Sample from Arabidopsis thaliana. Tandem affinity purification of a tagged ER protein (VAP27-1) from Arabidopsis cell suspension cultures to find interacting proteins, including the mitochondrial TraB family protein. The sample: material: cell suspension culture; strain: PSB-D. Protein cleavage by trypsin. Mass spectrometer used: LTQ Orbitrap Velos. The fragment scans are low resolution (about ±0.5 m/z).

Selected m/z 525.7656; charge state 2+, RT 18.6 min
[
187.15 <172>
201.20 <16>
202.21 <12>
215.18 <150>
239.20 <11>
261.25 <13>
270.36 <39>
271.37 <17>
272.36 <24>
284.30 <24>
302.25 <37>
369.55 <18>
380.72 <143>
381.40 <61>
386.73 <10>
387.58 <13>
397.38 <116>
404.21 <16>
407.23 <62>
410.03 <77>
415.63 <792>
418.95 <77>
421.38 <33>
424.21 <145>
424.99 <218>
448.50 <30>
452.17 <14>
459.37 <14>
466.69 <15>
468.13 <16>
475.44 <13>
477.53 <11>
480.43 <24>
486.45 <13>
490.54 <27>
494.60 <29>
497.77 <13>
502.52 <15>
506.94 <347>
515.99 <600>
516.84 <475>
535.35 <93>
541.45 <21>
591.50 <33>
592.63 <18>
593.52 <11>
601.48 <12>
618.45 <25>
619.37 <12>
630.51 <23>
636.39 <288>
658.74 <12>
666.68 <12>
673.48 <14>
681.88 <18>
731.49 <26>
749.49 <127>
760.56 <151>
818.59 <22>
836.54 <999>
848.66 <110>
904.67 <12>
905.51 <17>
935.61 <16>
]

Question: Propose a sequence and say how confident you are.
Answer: TLSITNC[+57.0215]NK, firm

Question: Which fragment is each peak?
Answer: y(7) (836.54) | y(5) (636.39) | a(2) (187.15) | b(2) (215.18) | y(6) (749.49) | b(4)-18 (397.38) | y(4) (535.35) | y(7)^2 (418.95) | b(3) (302.25) | y(3) (421.38) | y(6)-18 (731.49) | y(5)-18 (618.45) | b(3)-18 (284.30) | b(6) (630.51) | y(7)-18 (818.59)

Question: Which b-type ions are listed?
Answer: b2, b3 and b6.

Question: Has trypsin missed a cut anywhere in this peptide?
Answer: There are none.

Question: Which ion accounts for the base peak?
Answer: The ion y(7) gives the peak at m/z 836.54; it corresponds to the last 7 residues (SITNCNK), charge 1+.